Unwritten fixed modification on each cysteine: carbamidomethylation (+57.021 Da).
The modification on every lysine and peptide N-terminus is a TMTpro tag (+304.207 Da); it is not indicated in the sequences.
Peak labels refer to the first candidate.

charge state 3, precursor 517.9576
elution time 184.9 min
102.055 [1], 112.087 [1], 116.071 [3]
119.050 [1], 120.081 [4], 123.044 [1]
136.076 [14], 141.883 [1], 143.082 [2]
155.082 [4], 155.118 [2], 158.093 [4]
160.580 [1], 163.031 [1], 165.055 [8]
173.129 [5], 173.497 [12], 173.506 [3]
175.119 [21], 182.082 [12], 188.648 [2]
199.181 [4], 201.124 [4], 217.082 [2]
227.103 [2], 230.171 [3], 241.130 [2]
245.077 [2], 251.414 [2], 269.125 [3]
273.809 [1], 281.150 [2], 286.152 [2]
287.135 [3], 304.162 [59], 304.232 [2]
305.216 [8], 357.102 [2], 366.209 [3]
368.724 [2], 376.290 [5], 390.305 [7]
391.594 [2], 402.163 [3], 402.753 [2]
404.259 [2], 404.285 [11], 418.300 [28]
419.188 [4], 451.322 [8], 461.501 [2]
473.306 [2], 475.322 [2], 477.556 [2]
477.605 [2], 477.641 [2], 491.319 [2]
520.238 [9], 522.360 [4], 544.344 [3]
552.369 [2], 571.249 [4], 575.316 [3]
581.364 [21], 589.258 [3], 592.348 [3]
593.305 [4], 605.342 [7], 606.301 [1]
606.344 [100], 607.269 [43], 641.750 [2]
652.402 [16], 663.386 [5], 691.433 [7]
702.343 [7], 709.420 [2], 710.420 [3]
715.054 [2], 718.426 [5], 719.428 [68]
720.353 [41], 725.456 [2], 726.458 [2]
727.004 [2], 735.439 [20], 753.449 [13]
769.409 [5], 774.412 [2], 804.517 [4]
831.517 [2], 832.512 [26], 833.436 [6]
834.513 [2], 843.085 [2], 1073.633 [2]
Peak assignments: 175.119 = y1 +R, 304.162 = y2 +E, 419.188 = y3 +D, 520.238 = y4 +T, 607.269 = y5 +S, 720.353 = y6 +L, 833.436 = y7 +L, 404.285 = b1 +V, 491.319 = b2 +S, 606.344 = b3 +D, 719.428 = b4 +L, 832.512 = b5 +L, 158.093 = y1-NH3, 286.152 = y2-H2O, 287.135 = y2-NH3, 402.163 = y3-NH3, 589.258 = y5-H2O, 702.343 = y6-H2O, 473.306 = b2-H2O, 376.290 = a1, 691.433 = a4, 804.517 = a5, 173.129 = internal LS-CO, 201.124 = internal LS, 217.082 = internal TD, 245.077 = internal DE, 102.055 = E immonium, 112.087 = R-NH3 immonium, 305.216 = intact tag
Top hit: VSDLLLSTDER (confidence 99%)
Formula: C60[13C]7H115N15[15N]2O24
Mass error: +2.1 ppm
Bonds covered: 10 of 10
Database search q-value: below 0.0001

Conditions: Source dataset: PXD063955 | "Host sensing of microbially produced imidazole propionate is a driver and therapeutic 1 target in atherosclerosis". The sample originates from Mus musculus. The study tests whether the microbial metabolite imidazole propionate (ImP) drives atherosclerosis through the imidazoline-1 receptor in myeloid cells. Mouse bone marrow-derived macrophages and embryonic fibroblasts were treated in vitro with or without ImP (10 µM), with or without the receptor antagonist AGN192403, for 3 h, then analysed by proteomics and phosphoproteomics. The digest was prepared with trypsin. Fragment spectra were generated by HCD and measured on Orbitrap Fusion.